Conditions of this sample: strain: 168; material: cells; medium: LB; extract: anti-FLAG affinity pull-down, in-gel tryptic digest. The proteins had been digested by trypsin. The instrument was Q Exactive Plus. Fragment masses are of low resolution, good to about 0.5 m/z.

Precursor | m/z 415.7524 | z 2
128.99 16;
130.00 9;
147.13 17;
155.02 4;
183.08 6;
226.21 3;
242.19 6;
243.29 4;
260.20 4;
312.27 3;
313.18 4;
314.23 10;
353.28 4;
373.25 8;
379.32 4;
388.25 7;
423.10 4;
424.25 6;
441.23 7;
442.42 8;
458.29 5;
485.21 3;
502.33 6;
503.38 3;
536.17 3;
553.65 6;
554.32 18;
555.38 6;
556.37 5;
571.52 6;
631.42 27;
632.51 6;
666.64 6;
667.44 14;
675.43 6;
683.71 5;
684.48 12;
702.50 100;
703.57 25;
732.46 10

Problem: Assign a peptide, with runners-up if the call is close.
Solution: {"KAEELIK": 0.98}

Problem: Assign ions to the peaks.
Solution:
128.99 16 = ?;
130.00 9 = ?;
147.13 17 = y1;
155.02 4 = ?;
183.08 6 = b2-NH3;
226.21 3 = ?;
242.19 6 = y2-H2O;
243.29 4 = ?;
260.20 4 = y2;
312.27 3 = b3-NH3;
313.18 4 = ?;
314.23 10 = ?;
353.28 4 = ?;
373.25 8 = y3;
379.32 4 = ?;
388.25 7 = ?;
423.10 4 = ?;
424.25 6 = ?;
441.23 7 = b4-NH3;
442.42 8 = ?;
458.29 5 = b4;
485.21 3 = ?;
502.33 6 = y4;
503.38 3 = ?;
536.17 3 = ?;
553.65 6 = ?;
554.32 18 = b5-NH3;
555.38 6 = b5-NH3 iso1;
556.37 5 = ?;
571.52 6 = ?;
631.42 27 = y5;
632.51 6 = y5 iso1;
666.64 6 = ?;
667.44 14 = b6-NH3;
675.43 6 = ?;
683.71 5 = ?;
684.48 12 = b6;
702.50 100 = y6;
703.57 25 = y6 iso1;
732.46 10 = ?

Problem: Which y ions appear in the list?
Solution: y1, y2, y3, y4, y5 and y6.